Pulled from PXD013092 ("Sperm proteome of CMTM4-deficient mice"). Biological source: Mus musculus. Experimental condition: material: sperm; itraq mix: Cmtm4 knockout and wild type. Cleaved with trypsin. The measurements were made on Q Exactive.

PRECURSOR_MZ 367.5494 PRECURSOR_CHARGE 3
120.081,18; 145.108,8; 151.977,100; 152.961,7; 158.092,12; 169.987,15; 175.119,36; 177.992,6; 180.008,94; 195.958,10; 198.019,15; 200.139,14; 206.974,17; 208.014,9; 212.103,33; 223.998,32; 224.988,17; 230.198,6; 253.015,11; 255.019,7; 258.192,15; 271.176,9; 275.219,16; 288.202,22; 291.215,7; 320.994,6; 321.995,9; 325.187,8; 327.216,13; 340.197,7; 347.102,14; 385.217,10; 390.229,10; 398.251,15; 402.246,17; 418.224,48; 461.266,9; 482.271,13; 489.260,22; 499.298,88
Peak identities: 145.108 intact tag, 158.092 y1-NH3, 175.119 y1, 230.198 a1, 258.192 b1, 271.176 y2-NH3, 288.202 y2, 325.187 int IPN, 385.217 y3-NH3, 390.229 a2, 402.246 y3, 418.224 b2, 461.266 a3, 482.271 y4-NH3, 489.260 b3, 499.298 y4
Sequences that fit:
  [iTRAQ4plex]-LC[Carbamidomethyl]AIPNLR - 99%
Molecular formula: C45[13C]3H85N14[15N]O12S
Bond coverage: 7 of 7
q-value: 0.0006
Source protein: Albumin (Alb, P07724)
Species: Mus musculus
Observed mass: 1099.626 Da